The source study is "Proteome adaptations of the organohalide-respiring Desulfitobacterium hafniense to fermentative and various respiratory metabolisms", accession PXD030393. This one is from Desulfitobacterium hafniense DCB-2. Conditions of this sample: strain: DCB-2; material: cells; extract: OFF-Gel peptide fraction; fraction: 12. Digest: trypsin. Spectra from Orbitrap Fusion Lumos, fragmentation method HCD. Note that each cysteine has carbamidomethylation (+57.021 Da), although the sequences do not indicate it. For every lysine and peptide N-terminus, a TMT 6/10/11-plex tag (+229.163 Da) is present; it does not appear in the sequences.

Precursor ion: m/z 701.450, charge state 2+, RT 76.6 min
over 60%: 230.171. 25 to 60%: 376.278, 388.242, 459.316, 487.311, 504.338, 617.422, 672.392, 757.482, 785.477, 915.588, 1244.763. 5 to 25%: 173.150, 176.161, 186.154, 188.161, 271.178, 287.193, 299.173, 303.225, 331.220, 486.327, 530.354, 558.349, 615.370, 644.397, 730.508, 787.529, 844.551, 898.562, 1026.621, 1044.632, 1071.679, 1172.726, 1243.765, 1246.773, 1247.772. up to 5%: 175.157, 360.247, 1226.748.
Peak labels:
- 376.278: y1
- 504.338: y2
- 617.422: y3
- 730.508: y4
- 787.529: y5
- 844.551: y6
- 915.588: y7
- 1071.679: y9
- 331.220: b1
- 388.242: b2
- 487.311: b3
- 558.349: b4
- 615.370: b5
- 672.392: b6
- 785.477: b7
- 898.562: b8
- 1026.621: b9
- 486.327: y2-H2O
- 303.225: a1
- 360.247: a2
- 459.316: a3
- 530.354: a4
- 644.397: a6
- 757.482: a7
- 299.173: internal AGGI
- 230.171: cleaved tag
Candidates, best first:
  TGVAGGIIQK	confident
Modified residues: only the fixed ones
Calculated monoisotopic mass: 1400.8757 Da
Explained intensity: 82%
Backbone bonds with an ion: 9 of 9
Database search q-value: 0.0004
Species: Desulfitobacterium hafniense
Observed mass: 1400.885 Da
Residues the ladder does not order: none